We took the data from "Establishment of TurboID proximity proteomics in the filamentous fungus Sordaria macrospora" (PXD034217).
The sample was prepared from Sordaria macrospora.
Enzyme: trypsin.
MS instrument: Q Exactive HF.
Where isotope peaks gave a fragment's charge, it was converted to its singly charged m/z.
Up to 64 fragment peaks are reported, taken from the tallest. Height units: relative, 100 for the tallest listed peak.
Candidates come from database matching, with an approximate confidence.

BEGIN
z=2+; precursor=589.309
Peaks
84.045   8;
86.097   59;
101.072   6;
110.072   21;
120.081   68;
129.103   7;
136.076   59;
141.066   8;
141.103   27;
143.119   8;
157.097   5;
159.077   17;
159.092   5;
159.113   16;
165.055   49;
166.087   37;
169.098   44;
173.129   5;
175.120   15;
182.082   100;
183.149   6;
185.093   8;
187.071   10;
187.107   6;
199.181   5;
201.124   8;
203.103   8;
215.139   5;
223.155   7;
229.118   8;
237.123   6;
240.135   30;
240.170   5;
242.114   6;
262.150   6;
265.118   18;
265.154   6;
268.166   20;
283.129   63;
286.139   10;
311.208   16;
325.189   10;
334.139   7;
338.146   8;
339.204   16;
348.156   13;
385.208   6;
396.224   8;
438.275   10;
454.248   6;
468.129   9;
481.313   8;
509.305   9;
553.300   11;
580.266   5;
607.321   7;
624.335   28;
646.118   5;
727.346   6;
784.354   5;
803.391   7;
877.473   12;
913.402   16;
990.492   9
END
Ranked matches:
1. APAVGIDLGTTY: 99%
Formula: C53H84N12O18 | Calculated monoisotopic mass: 1176.6027 Da | Explained intensity: 60% | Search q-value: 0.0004 | Organism: Sordaria macrospora
Marked peaks: 86.097: imm L/I | 129.103: int VG-CO | 136.076: imm Y | 141.066: int GT-H2O | 141.103: a2 | 157.097: int VG | 159.077: int GT | 169.098: b2 | 182.082: y1 | 185.093: int TT-H2O | 201.124: int ID-CO | 203.103: int TT | 229.118: int ID | 240.135: b3 | 265.118: y2-H2O | 268.166: int PAV | 283.129: y2 | 286.139: int GID | 311.208: a4 | 325.189: int PAVG | 339.204: b4 | 385.208: int VGID | 396.224: b5 | 481.313: a6 | 509.305: b6 | 553.300: int PAVGID | 624.335: b7 | 877.473: b10-H2O